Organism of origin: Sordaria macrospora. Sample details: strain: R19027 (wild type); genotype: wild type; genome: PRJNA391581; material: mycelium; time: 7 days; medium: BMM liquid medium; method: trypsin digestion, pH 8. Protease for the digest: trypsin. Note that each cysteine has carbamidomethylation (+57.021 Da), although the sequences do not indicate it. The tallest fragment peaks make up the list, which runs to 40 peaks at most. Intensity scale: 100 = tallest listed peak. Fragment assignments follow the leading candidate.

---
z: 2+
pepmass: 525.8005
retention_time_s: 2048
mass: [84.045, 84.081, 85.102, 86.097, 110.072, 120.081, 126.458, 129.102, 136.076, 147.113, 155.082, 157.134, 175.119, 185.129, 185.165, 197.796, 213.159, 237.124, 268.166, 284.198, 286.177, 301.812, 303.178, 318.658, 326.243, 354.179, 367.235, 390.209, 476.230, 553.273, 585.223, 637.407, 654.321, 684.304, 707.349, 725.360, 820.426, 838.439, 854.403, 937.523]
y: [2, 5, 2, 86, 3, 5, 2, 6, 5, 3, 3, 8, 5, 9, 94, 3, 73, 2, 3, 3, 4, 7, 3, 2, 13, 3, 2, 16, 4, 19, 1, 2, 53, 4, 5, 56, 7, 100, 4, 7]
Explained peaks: {"175.119": "y1", "303.178": "y3", "390.209": "y4", "553.273": "y5", "654.321": "y6", "725.360": "y7", "838.439": "y8", "937.523": "y9", "213.159": "b2", "326.243": "b3", "318.658": "y6-H2O²⁺", "707.349": "y7-H2O", "354.179": "y7-H2O²⁺", "820.426": "y8-H2O", "185.165": "a2", "157.134": "int(LA-CO)", "185.129": "int(LA)", "268.166": "int(LAT-H2O)", "284.198": "int(VLA)", "286.177": "int(LAT)", "86.097": "immonium L/I", "136.076": "immonium Y"}
Assignment: IVLATYSAGR
Estimated probability: 99%
Alternatives: none close
Monoisotopic mass: 1049.5869 Da; Matched intensity: 91%; Backbone bonds with an ion: 8 of 9; Protein match: Uridine kinase (SMACR_07177, A0A8S8ZQK3); Position in protein: 441-450; Species: Sordaria macrospora; Measured neutral mass: 1049.586 Da